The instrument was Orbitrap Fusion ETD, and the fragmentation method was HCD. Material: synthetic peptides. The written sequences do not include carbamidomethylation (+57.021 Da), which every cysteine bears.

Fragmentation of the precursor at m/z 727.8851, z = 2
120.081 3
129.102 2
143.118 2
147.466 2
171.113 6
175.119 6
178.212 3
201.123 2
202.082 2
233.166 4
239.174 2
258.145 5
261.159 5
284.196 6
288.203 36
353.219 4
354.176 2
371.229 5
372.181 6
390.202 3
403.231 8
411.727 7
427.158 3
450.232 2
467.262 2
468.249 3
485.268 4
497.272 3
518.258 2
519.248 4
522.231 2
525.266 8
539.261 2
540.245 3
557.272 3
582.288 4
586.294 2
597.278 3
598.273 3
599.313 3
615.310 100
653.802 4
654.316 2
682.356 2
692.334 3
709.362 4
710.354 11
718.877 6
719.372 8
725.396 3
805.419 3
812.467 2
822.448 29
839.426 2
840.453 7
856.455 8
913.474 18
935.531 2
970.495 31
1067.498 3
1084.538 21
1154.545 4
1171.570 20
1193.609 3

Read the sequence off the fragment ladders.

The neutral mass is 1453.756 Da for the 2+ precursor at m/z 727.8851.

y ladder as read from the C-terminus, with water plus a proton (19.018) as the base:
y1 175.119: +156.101 = R
y2 288.203: +113.084 = L/I
y3 403.231: +115.028 = D
y4 518.258: +115.027 = D
y5 615.310: +97.052 = P
y7 856.455: +241.145 = a mass that would fit L/I + Q
y8 913.474: +57.019 = G
y9 970.495: +57.021 = G
y10 1084.538: +114.043 = N
y11 1171.570: +87.032 = S
End of the y ladder to MH+: 283.19 = a stretch of undetermined residues

Take a proton (1.007) as the start and read the b series from the N-terminus:
b2 171.113: +170.106 = a mass that would fit A + V, or G + L/I
b3 284.196: +113.083 = L/I
b4 371.229: +87.033 = S
b5 485.268: +114.039 = N
b ion 599.313: +114.045 = possibly N, or G + G
b ion 840.453: +241.140 = a mass that would fit L/I + Q

Sequence with mass gaps: [170.106]LSNGG[241.140]PDDLR. L is written for L/I.

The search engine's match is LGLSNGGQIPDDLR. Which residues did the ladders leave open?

LG accounts for the 170.106 gap (calc. 170.106).
QI accounts for the 241.140 gap (calc. 241.143).
The whole peptide comes to 1453.753 Da, against 1453.756 measured.

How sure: very high, 99%
Matched peaks:
  143.12 a2
  171.11 b2
  175.12 y1
  201.12 LS internal
  202.08 SN internal
  258.15 GLS internal
  284.20 b3
  288.20 y2
  353.22 b4-H2O
  371.23 b4
  403.23 y3
  467.26 b5-H2O
  468.25 b5-NH3
  485.27 b5
  518.26 y4
  525.27 b6-NH3
  582.29 b7-NH3
  586.29 y11(2+)
  599.31 b7
  615.31 y5
  709.36 b8-H2O
  718.88 precursor-H2O(2+)
  719.37 precursor-NH3(2+)
  812.47 a9
  822.45 b9-H2O
  839.43 y7-NH3
  840.45 b9
  856.46 y7
  913.47 y8
  970.50 y9
  1084.54 y10
  1154.55 y11-NH3
  1171.57 y11